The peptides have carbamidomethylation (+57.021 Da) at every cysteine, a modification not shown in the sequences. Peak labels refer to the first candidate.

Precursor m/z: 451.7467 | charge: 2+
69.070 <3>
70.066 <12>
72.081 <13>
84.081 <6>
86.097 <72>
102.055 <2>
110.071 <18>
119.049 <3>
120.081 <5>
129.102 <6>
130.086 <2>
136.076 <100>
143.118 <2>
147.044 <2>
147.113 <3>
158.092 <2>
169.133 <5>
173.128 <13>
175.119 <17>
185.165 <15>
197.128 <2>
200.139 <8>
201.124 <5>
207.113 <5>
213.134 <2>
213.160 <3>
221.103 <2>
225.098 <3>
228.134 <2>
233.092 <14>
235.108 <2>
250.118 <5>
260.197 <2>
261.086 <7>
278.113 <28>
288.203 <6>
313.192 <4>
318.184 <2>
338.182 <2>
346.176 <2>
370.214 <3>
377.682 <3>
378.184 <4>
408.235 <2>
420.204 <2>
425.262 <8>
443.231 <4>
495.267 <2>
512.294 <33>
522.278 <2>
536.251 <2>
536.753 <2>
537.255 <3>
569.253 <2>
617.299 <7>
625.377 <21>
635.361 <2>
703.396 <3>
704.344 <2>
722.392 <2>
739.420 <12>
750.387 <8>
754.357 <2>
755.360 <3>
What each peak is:
175.119 → y_1 +R
288.203 → y_2 +I
425.262 → y_3 +H
512.294 → y_4 +S
625.377 → y_5 +I
313.192 → y_5 2+
739.420 → y_6 +N
370.214 → y_6 2+
278.113 → b_2 +YN
158.092 → y_1-NH3
408.235 → y_3-NH3
495.267 → y_4-NH3
722.392 → y_6-NH3
261.086 → b_2-NH3
250.118 → a_2
443.231 → p-NH3 2+
173.128 → internal IS-CO
200.139 → internal NI-CO
201.124 → internal IS
225.098 → internal SH
228.134 → internal NI
338.182 → internal ISH
86.097 → immonium L/I
110.071 → immonium H
136.076 → immonium Y
Match: YNISHIR 99%
Precursor error: +2.0 ppm | Share of listed intensity explained: 70% | Bonds covered: 6 of 6 | Order taken from the database: none

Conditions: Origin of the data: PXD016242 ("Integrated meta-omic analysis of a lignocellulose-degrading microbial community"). Sample conditions: organism: SEM1b microbial consortium (Ruminiclostridium thermocellum, Coprothermobacter proteolyticus, Methanothermobacter thermautotrophicus and others); material: cells from culture; medium: spruce cellulose medium; time: 23 h. Proteolysis was carried out with trypsin. Instrument and fragmentation method: Q Exactive, HCD.